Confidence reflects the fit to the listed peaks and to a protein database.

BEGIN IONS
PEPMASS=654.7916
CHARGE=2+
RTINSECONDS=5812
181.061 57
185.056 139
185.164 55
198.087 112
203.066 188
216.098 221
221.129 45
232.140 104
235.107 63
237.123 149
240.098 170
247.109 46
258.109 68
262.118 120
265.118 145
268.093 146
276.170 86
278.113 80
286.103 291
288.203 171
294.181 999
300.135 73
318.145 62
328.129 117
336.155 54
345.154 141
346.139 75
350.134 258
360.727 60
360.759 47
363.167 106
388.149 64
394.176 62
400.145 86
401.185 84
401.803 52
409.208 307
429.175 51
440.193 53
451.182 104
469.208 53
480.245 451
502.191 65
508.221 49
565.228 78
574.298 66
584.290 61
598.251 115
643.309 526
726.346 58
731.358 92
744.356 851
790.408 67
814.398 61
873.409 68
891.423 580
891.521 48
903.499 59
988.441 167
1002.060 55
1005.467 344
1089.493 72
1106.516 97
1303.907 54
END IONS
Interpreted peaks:
294.181	y2 +FK
409.208	y3 +D
480.245	y4 +A
643.309	y5 +Y
744.356	y6 +T
891.423	y7 +F
1005.467	y8 +N
1106.516	y9 +T
203.066	b2 +DS
565.228	b5 +TNF
276.170	y2-18
726.346	y6-18
873.409	y7-18
988.441	y8-17
1089.493	y9-17
185.056	b2-18
286.103	b3-18
400.145	b4-18
198.087	int. TN-18
216.098	int. TN
235.107	int. YA
237.123	int. TY-28
247.109	int. TY-18
262.118	int. NF
265.118	int. TY
318.145	int. TYA-18
336.155	int. TYA
345.154	int. TNF-18
350.134	int. YAD
363.167	int. TNF
451.182	int. TYAD
Potential peptides:
1. DSTNFTYADFK, 99%
Modifications: none
Molecular formula: C59H81N13O21
Precursor error: +1.3 ppm
Intensity explained: 74%
Cleavages seen: 8 of 10
Protein match: Probable transaldolase (tal, Q8KGF8)
Position in protein: 38-48
Taxon: Chlorobaculum tepidum
Stretches of unproven order: D1-S2, F10-K11

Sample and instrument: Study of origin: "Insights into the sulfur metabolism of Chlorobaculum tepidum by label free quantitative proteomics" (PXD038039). The sample material stems from Chlorobaculum tepidum TLS. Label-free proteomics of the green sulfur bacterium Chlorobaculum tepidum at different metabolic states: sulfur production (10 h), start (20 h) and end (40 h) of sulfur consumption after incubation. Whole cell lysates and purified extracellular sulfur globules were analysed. The proteins had been digested by trypsin. Peptides were fragmented with HCD.